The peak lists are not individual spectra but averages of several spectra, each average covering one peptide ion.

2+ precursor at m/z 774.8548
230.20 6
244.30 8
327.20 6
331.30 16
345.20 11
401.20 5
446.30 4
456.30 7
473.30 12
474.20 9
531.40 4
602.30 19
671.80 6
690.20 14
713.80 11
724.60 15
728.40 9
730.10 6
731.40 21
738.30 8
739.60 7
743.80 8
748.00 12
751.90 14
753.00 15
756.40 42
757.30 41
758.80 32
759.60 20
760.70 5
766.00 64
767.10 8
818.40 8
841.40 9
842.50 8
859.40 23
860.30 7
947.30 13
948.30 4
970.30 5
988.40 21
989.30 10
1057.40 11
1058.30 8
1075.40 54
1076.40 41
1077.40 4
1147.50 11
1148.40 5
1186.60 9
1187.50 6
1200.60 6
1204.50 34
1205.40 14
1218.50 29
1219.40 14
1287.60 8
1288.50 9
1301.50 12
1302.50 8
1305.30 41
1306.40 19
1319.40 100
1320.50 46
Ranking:
#1 TKDESEQEEAASPK - 99%
Chemical formula: C62H101N17O29; Calculated monoisotopic mass: 1547.6951 Da; Residues whose order the peaks leave open: P13-K14
Peak assignments: {"b2": 230.20, "y2": 244.30, "b3-H2O": 327.20, "y3": 331.30, "b3": 345.20, "a4": 446.30, "y5": 473.30, "y6": 602.30, "b6": 690.20, "y13²⁺": 724.60, "y7": 731.40, "p-H2O²⁺": 766.00, "b7": 818.40, "y8-H2O": 841.40, "y8": 859.40, "y8 M+1": 860.30, "b8": 947.30, "b8 M+1": 948.30, "y9-H2O": 970.30, "y9": 988.40, "y9 M+1": 989.30, "y10-H2O": 1057.40, "y10": 1075.40, "b10": 1147.50, "b10 M+1": 1148.40, "b11-H2O": 1200.60, "y11": 1204.50, "y11 M+1": 1205.40, "b11": 1218.50, "b11 M+1": 1219.40, "b12-H2O": 1287.60, "b12-NH3": 1288.50, "y12-H2O": 1301.50, "y12-H2O M+1": 1302.50, "b12": 1305.30, "b12 M+1": 1306.40, "y12": 1319.40, "y12 M+1": 1320.50}

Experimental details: The biological material was derived from Schizosaccharomyces pombe. The experiment used CID for fragmentation. Low-resolution MS/MS; allow 0.5 m/z on fragment masses.